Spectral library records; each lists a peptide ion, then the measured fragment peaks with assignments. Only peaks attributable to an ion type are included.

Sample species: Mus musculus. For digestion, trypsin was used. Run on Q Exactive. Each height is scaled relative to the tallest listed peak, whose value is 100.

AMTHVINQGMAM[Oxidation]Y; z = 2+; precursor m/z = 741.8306
104.053 45 Imm-M
110.072 20 Imm-H
136.076 51 Imm-Y
219.080 67 int AM[Oxidation]
243.109 11 int NQ
265.119 46 y_2-CH4SO
329.117 100 y_2
336.155 14 y_3-CH4SO
400.153 35 y_3
413.199 12 a_4
441.192 29 b_4
468.225 20 b_9-NH3++
476.737 52 b_9++
512.266 23 a_5
540.261 70 b_5
542.258 17 b_10++
653.345 43 b_6
709.834 31 precursor-CH4SO++
767.391 26 b_7
879.398 11 y_8-CH4SO
895.444 29 b_8
935.434 16 b_9-NH3
952.466 88 b_9
1066.480 14 b_10-NH3
1083.510 45 b_10
1137.510 13 b_11-NH3
1154.540 41 b_11
Confidence: 99%

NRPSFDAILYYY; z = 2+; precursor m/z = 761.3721
120.081 1 Imm-F
136.076 100 Imm-Y
182.081 5 y_1
249.160 3 int LY-CO
254.124 1 b_2-NH3
271.152 3 b_2
277.155 3 int LY
327.134 6 y_2-H2O
345.144 23 y_2
394.687 5 b_7++
451.231 7 b_8++
507.773 3 b_9++
717.331 9 b_6
788.368 21 b_7
873.454 6 a_8
901.452 36 b_8
986.539 11 a_9
1014.540 38 b_9
1149.610 11 a_10
1177.600 27 b_10
Confidence: 99%

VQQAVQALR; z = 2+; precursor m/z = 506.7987
101.071 21 Imm-Q
158.092 3 y_1-NH3
175.119 22 y_1
200.139 11 a_2
211.107 29 b_2-NH3
228.134 66 b_2
257.124 3 int QQ
356.192 11 b_3
359.240 9 y_3
487.301 22 y_4
586.366 22 y_5
657.403 43 y_6
768.432 15 y_7-NH3
785.462 100 y_7
896.501 14 y_8-NH3
Confidence: 99%

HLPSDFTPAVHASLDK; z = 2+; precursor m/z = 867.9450
120.081 2 Imm-F
147.113 2 y_1
223.155 76 a_2
251.150 100 b_2
300.118 3 int PSD
462.255 3 y_4
533.292 3 y_5
548.236 2 int PSDFT
670.351 8 y_6
742.871 12 y_14++
794.890 2 b_15++
799.409 5 y_15++
937.508 14 y_9
1038.560 4 y_10
1065.540 2 b_10
1185.630 5 y_11
1387.680 4 y_13
1466.730 5 y_14-H2O
1484.740 86 y_14
Confidence: 99%